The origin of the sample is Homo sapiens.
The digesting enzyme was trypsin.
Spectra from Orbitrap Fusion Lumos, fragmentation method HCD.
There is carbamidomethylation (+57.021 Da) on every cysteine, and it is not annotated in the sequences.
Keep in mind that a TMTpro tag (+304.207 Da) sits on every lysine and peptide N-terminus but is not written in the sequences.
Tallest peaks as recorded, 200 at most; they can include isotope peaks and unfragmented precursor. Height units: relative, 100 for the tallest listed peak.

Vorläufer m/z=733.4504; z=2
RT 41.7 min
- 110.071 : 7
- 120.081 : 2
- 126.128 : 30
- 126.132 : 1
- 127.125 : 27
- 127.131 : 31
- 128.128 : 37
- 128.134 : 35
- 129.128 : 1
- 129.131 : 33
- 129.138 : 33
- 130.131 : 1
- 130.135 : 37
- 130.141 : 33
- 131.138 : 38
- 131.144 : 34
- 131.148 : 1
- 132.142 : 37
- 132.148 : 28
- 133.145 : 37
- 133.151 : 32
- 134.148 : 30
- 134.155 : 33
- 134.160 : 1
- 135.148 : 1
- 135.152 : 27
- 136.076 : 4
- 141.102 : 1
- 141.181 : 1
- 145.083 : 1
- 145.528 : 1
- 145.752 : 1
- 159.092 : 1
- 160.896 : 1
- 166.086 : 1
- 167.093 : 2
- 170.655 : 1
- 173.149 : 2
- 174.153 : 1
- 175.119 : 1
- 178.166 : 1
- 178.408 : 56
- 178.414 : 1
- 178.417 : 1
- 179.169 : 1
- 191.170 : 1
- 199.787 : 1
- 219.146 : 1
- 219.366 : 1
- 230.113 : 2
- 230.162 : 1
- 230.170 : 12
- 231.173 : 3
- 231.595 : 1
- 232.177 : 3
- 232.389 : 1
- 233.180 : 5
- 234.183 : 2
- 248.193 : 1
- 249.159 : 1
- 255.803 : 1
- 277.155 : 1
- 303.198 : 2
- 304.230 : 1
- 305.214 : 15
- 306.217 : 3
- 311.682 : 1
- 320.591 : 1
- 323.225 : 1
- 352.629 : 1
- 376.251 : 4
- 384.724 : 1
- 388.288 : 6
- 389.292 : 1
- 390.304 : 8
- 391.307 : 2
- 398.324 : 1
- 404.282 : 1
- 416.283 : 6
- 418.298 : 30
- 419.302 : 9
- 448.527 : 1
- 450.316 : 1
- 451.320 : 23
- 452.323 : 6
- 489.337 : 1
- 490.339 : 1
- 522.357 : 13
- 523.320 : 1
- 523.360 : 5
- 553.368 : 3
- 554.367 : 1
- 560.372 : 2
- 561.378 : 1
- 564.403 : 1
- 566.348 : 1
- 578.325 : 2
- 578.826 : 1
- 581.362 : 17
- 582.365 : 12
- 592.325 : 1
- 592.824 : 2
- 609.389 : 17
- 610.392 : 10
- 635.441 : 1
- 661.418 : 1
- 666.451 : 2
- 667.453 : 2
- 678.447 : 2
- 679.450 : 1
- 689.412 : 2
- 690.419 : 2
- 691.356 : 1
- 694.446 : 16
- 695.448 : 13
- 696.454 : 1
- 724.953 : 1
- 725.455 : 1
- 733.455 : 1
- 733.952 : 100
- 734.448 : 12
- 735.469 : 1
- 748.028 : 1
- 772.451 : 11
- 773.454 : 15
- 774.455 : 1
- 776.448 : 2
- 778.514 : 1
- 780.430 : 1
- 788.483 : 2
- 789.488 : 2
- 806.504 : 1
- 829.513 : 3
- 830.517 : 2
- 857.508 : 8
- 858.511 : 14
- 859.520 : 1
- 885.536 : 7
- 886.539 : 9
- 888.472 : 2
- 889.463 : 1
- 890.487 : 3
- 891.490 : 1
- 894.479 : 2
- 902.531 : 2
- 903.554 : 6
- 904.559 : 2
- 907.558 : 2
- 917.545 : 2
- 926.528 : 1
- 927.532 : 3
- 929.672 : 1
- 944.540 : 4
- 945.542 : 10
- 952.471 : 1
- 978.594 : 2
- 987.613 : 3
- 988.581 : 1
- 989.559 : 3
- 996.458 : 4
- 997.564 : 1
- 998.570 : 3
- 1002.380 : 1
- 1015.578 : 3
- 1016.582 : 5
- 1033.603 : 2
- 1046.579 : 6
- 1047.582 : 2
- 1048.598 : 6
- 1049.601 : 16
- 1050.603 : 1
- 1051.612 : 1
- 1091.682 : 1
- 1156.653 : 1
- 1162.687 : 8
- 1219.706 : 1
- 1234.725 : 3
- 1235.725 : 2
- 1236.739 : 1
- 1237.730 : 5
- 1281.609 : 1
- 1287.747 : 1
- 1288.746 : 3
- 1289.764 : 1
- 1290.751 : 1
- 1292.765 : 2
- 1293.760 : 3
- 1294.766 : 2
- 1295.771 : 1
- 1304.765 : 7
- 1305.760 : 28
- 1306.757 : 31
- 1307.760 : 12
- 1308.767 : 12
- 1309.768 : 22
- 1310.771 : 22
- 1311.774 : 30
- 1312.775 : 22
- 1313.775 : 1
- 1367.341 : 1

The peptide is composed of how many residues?
7 residues.

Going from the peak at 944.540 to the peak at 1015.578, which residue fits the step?
The interval measures 71.038 and matches alanine (A), residue mass 71.037.

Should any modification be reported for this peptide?
No modifications to list.

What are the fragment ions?
126.128: reporter, 126.132: reporter, 127.125: reporter, 127.131: reporter, 128.128: reporter, 128.134: reporter, 129.128: reporter, 129.131: reporter, 129.138: reporter, 130.131: reporter, 130.135: reporter, 130.141: reporter, 131.138: reporter, 131.144: reporter, 131.148: reporter, 132.142: reporter, 132.148: reporter, 133.145: reporter, 133.151: reporter, 134.148: reporter, 134.155: reporter, 134.160: reporter, 135.148: reporter, 135.152: reporter, 136.076: Y immonium, 305.214: whole tag, 306.217: whole tag 13C, 390.304: a1, 391.307: a1 13C, 418.298: b1, 419.302: b1 13C, 451.320: y1, 452.323: y1 13C, 522.357: y2, 523.360: y2 13C, 553.368: a2, 554.367: a2 13C, 581.362: b2, 582.365: b2 13C, 609.389: y3, 610.392: y3 13C, 666.451: a3, 694.446: b3, 695.448: b3 13C, 696.454: b3 13C2, 772.451: y4, 829.513: a4, 830.517: a4 13C, 857.508: b4, 885.536: y5, 926.528: b5-18, 944.540: b5, 997.564: b6-18, 1015.578: b6, 1048.598: y6

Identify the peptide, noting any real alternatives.
LYLYSAK
Reliability: 99%
Next best: none

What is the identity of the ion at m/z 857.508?
m/z 857.508 is due to b4, that is, the first 4 residues (LYLY), charge 1+.

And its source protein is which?
Glycine--tRNA ligase (GARS1, P41250), residues 373 to 379.

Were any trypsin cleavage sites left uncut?
No, none.